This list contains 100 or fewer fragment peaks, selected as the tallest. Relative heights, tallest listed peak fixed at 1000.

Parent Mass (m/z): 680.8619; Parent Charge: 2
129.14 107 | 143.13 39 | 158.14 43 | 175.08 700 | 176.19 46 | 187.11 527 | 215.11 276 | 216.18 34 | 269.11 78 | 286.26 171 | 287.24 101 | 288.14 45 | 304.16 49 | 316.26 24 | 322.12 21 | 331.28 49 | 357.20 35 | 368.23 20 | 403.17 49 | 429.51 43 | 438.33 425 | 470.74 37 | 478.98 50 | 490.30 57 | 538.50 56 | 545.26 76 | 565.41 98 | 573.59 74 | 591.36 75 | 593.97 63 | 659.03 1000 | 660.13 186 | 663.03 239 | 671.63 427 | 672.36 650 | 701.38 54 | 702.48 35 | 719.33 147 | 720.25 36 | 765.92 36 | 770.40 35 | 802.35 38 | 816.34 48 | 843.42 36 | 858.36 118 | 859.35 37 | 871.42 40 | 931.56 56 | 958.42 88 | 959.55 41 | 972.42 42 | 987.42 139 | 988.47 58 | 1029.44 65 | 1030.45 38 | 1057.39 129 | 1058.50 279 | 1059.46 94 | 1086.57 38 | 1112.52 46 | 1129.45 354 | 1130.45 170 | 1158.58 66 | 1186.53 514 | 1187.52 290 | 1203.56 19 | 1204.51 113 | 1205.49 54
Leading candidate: TLAAERQTSVER - 99%
Formula: C55H97N19O21
Mass error: -1.0 ppm
Share of listed intensity explained: 55%
Bond coverage: 10 of 11
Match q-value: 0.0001
Neutral mass: 1359.709 Da
Order taken from the database: T1-L2
Fragment assignments:
| m/z | ion |
|---|---|
| 158.14 | y1-NH3 |
| 175.08 | y1 |
| 187.11 | a2 |
| 215.11 | b2 |
| 269.11 | b3-NH3 |
| 286.26 | b3 |
| 304.16 | y2 |
| 357.20 | b4 |
| 403.17 | y3 |
| 438.33 | y7^2 |
| 490.30 | y4 |
| 591.36 | y5 |
| 671.63 | precursor-H2O^2 |
| 701.38 | y6-H2O |
| 719.33 | y6 |
| 720.25 | y6 M+1 |
| 770.40 | b7 |
| 843.42 | a8 |
| 858.36 | y7-NH3 |
| 859.35 | y7-NH3 M+1 |
| 871.42 | b8 |
| 958.42 | b9 |
| 959.55 | b9 M+1 |
| 987.42 | y8-NH3 |
| 988.47 | y8-NH3 M+1 |
| 1057.39 | b10 |
| 1058.50 | y9-NH3 |
| 1059.46 | y9-NH3 M+1 |
| 1158.58 | a11 |
| 1186.53 | b11 |
| 1187.52 | b11 M+1 |

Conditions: The protease used was trypsin. These are HCD spectra acquired on Orbitrap Fusion. Fragment m/z values are accurate only to about 0.5.